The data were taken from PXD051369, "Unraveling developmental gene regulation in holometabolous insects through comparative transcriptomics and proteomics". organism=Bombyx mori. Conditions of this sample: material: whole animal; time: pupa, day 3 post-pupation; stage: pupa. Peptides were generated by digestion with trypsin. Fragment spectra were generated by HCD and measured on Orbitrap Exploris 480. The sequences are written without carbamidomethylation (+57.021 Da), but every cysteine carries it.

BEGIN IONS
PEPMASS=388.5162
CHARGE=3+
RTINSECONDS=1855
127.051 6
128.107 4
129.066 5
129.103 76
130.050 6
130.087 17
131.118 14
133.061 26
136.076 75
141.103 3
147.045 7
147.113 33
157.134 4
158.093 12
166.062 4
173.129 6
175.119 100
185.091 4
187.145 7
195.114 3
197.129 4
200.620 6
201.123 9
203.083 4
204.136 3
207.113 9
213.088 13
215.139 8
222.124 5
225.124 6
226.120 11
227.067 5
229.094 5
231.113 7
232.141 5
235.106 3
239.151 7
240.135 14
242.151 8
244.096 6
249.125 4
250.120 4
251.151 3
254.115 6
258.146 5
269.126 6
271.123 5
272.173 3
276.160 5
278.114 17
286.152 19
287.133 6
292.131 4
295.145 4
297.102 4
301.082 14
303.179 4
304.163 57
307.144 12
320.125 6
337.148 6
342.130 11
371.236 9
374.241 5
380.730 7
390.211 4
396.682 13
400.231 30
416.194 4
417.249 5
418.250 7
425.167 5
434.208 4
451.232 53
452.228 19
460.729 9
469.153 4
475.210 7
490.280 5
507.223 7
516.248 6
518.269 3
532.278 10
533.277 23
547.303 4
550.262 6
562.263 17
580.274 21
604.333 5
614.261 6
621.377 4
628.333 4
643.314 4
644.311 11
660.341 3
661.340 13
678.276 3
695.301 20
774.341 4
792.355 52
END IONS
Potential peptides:
1. DQKPDEFER (0.99)
Modified residues: none
Theoretical neutral mass: 1162.5255 Da
Error: +1.1 ppm
Organism: Bombyx mori
Order not shown by the fragments: D1-Q2
Annotation: 158.09 [y1-17], 175.12 [y1], 226.12 [y3^2], 227.07 [b2-17], 244.10 [b2], 286.15 [y2-18], 287.13 [y2-17], 304.16 [y2], 342.13 [int(PDE)], 396.68 [y6^2], 434.21 [y3-17], 451.23 [y3], 460.73 [y7^2], 516.25 [y8-17^2], 562.26 [y4-18], 580.27 [y4], 678.28 [y5-17], 695.30 [y5], 774.34 [y6-18], 792.36 [y6]